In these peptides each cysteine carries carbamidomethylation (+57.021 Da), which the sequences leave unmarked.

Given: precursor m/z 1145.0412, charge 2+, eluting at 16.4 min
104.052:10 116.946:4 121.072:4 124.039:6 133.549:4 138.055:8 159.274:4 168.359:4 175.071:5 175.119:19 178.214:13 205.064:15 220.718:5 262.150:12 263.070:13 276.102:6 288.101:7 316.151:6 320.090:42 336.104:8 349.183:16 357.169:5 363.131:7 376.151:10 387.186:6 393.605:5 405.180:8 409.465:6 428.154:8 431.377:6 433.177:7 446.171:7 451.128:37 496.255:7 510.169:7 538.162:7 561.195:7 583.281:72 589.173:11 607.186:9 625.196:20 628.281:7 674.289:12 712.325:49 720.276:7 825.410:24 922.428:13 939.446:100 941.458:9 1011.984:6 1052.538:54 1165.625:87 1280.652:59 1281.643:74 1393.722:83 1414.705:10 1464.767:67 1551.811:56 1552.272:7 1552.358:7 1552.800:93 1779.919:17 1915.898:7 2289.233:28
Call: SSMGM[+15.9949]DISAIDLINIESFSSR
P(correct): 0.98
Other candidates: none found
Formula: C95H157N25O36S2
Theoretical neutral mass: 2288.0664 Da
Error: +0.6 ppm
Matched intensity: 70%
Residues whose order the peaks leave open: M3-G4
Fragment assignments: 104.05 immonium M; 175.07 b2+; 175.12 y1+; 205.06 internal GM[+15.9949]; 262.15 y2+; 263.07 internal M[+15.9949]D; 276.10 internal SMG; 288.10 b3-H2O+; 316.15 internal DIS; 320.09 internal GM[+15.9949]D; 336.10 internal MGM[+15.9949]; 349.18 y3+; 363.13 b4+; 376.15 internal M[+15.9949]DI; 387.19 internal DISA; 433.18 internal GM[+15.9949]DI; 446.17 b5-CH4SO+; 496.26 y4+; 510.17 b5+; 561.20 b6-CH4SO+; 583.28 y5+; 607.19 b6-H2O+; 625.20 b6+; 712.33 y6+; 720.28 b7-H2O+; 825.41 y7+; 922.43 y8-NH3+; 939.45 y8+; 1052.54 y9+; 1165.63 y10+; 1280.65 y11+; 1393.72 y12+; 1464.77 y13+; 1551.81 y14+; 1779.92 y16+

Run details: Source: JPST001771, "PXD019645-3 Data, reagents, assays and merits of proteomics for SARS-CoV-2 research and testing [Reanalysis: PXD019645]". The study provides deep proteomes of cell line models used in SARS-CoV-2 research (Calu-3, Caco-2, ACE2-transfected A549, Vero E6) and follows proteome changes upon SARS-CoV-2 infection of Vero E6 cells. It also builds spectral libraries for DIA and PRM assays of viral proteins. The proteins had been digested by trypsin. The mass spectrometer used for acquisition was Orbitrap Fusion Lumos.